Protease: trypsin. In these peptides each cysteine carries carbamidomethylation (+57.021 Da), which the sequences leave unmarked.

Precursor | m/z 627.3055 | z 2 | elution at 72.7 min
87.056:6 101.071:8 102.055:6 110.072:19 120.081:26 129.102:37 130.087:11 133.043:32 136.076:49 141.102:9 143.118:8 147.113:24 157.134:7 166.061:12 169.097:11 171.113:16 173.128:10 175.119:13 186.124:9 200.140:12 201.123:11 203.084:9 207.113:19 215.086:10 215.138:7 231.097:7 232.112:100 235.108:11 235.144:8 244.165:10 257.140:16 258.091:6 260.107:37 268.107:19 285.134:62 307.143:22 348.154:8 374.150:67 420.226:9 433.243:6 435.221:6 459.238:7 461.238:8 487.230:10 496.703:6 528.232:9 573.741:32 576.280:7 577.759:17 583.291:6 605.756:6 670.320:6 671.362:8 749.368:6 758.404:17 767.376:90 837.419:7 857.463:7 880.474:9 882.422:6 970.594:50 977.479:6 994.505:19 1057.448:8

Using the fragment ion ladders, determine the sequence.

Precursor m/z 627.3055 at 2+ works out to 1252.596 Da neutral mass.

y ions: C-terminus first, starting mass water plus a proton (19.018):
y1 147.113: +128.095 = K
y2 307.143: +160.030 = C(+57.02)
y3 420.226: +113.083 = L/I
y4 583.291: +163.065 = Y
y5 670.320: +87.029 = S
y6 767.376: +97.056 = P
y8 994.505: +227.129 = a gap that could be A + R, or L/I + N, or Q + V
What is left from the last y ion to MH+: 259.10 = a gap that could be C(+57.02) + V, or M + Q

From a start of one proton (1.007), the b ions read from the N-terminal end:
b2 260.107: +259.100 = a gap that could be C(+57.02) + V, or M + Q
b3 374.150: +114.043 = N
b4 487.230: +113.080 = L/I

Reading, N- to C-terminus: <259.100>NLPSYLCK (unresolved stretches are given as masses). Each L may be isoleucine.

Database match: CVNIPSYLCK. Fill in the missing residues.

C(+57.02)V accounts for the 259.100 gap (calc. 259.099).
Total: 1252.594 Da calculated, 1252.596 Da from the precursor.

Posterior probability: 99%
Explained peaks:
147.113 → y1
307.143 → y2
420.226 → y3
583.291 → y4
670.320 → y5
767.376 → y6
994.505 → y8
260.107 → b2
374.150 → b3
487.230 → b4
129.102 → y1-H2O
130.087 → y1-NH3
749.368 → y6-H2O
977.479 → y8-NH3
133.043 → a1
232.112 → a2
459.238 → a4
348.154 → int(PSY)
461.238 → int(IPSY)
87.056 → N immonium
136.076 → Y immonium